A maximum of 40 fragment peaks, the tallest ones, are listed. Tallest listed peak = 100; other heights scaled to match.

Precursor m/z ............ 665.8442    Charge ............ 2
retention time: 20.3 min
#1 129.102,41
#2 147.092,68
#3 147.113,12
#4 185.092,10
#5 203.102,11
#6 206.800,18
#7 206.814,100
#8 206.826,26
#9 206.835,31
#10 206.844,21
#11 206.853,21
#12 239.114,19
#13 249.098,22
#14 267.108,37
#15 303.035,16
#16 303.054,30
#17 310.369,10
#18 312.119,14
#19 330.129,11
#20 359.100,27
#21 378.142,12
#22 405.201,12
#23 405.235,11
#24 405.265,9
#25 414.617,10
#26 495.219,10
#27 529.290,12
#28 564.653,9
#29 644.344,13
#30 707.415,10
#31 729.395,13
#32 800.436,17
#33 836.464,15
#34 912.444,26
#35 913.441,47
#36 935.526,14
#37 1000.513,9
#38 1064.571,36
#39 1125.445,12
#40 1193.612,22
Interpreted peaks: y1 +K = 147.11; y5 = 707.42; y6 +E = 836.46; y7 +V = 935.53; y8 +E = 1064.57; y9 +E = 1193.61; b2 +HE = 267.11; b4 +EV = 495.22; y1-18 = 129.10; b2-18 = 249.10; b3-18 = 378.14; a2 = 239.11
Assignment: HEEVEIYRQK (prob. 0.99)
Modified residues: none | Elemental formula: C58H91N17O19 | Mass error: +4.6 ppm | Intensity explained: 29% | Backbone bonds with an ion: 6 of 9 | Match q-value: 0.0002 | Precursor neutral mass: 1329.674 Da | Peptide ends: one end was not made by the enzyme

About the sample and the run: Biological source: Homo sapiens. Human gut organoids were induced to form enteroendocrine cells by transient NEUROG3 expression to map the hormones and peptides these cells secrete. Conditioned media from forskolin-stimulated organoids were split by a 10 kDa filter, and the endogenous peptide filtrate was analysed by LC-MS. Ileal enteroendocrine organoid secretomes are compared with control organoids in triplicate. Sample conditions: material: organoid conditioned medium; treatment: forskolin; dose: 10 µM; time: 24 h secretion after 5 days differentiation; extract: 10 kDa filtrate, endogenous peptides. Enzyme: trypsin. Fragmentation by HCD; spectra measured on Q Exactive HF.